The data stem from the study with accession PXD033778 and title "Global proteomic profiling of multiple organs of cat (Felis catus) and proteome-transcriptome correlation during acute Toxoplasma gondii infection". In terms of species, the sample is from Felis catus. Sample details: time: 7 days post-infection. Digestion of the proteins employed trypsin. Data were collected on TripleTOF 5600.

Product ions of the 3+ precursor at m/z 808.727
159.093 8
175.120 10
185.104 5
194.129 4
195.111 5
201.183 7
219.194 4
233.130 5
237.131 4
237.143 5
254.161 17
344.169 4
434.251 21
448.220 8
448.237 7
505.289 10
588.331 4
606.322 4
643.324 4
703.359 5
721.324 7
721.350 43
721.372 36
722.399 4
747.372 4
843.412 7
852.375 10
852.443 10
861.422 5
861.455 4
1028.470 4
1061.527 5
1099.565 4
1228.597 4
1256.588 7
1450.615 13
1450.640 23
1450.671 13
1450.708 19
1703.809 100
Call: [iTRAQ8plex]-EATDPRPYEAENAVESWR
Probability correct: 90%
PTMs: an iTRAQ 8-plex tag on the N-terminus; Theoretical neutral mass: 2423.1660 Da; Precursor neutral mass: 2423.159 Da
Assigned peaks: {"W immonium": 159.093, "y1": 175.120, "int(PR)": 254.161, "y2-NH3": 344.169, "b1": 434.251, "y3": 448.237, "b2": 505.289, "b3-H2O": 588.331, "int(PRPYE)": 643.324, "b4-H2O": 703.359, "b4": 721.372, "y6": 747.372, "y7-H2O": 843.412, "y7": 861.422, "y12": 1450.671, "y14": 1703.809}